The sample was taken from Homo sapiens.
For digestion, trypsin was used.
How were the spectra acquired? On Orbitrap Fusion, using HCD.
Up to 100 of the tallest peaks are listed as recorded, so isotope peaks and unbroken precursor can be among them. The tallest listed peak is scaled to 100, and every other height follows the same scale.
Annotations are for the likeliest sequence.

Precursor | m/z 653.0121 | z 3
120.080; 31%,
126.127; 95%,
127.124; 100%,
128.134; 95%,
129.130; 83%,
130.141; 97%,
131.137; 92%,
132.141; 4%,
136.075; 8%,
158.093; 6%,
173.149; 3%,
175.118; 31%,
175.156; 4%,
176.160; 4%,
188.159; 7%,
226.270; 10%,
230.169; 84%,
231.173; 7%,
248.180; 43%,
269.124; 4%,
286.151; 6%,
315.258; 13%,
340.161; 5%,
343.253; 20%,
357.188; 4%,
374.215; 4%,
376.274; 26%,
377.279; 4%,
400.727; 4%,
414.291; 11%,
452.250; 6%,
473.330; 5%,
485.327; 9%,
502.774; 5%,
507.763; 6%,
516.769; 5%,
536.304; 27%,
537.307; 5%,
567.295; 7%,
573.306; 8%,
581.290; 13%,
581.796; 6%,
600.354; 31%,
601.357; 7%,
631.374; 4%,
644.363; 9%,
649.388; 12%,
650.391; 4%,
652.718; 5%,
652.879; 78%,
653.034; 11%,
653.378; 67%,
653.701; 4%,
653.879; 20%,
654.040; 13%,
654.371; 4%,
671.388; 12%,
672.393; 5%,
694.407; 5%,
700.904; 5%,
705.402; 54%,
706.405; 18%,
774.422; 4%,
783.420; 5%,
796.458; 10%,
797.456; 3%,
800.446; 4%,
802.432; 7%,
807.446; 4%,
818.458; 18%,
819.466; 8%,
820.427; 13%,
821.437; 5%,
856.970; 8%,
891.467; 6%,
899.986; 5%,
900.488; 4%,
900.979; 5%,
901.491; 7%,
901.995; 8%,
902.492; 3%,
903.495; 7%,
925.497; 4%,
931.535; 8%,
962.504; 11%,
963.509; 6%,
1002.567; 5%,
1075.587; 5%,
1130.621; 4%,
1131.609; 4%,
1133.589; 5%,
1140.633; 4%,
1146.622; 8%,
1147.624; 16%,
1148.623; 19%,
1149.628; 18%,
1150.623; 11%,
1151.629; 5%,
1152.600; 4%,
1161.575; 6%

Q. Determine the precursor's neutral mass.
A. 1956.014 Da, found by subtracting 1.00728 from the m/z and multiplying the difference by 3.

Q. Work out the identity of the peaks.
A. 376.274 is y1 +K[TMT6plex] | 536.304 is y2 +C[Carbamidomethyl] | 649.388 is y3 +L | 796.458 is y4 +F | 925.497 is y5 +E | 800.446 is b5 | 400.727 is b5(2+) | 516.769 is b7(2+) +MT | 1161.575 is b8 +E | 581.290 is b8(2+) | 631.374 is y3-18 | 783.420 is b5-17 | 507.763 is b7-18(2+) | 120.080 is imm(F) | 230.169 is tag ion | 126.127 is reporter | 127.124 is reporter | 128.134 is reporter | 129.130 is reporter | 130.141 is reporter | 131.137 is reporter | 132.141 is reporter M+1 | 231.173 is tag ion M+1 | 377.279 is y1 M+1 | 537.307 is y2 M+1 | 581.796 is b8(2+) M+1 | 650.391 is y3 M+1 | 797.456 is y4 M+1

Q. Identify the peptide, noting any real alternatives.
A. {"[TMT6plex]-RESPTMTEFLC[Carbamidomethyl]K[TMT6plex]": 0.99}

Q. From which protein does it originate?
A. 1-acyl-sn-glycerol-3-phosphate acyltransferase epsilon (AGPAT5, Q9NUQ2), residues 242 to 253.

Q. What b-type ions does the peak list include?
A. b5, b7 and b8.

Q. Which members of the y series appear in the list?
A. y1, y2, y3, y4 and y5.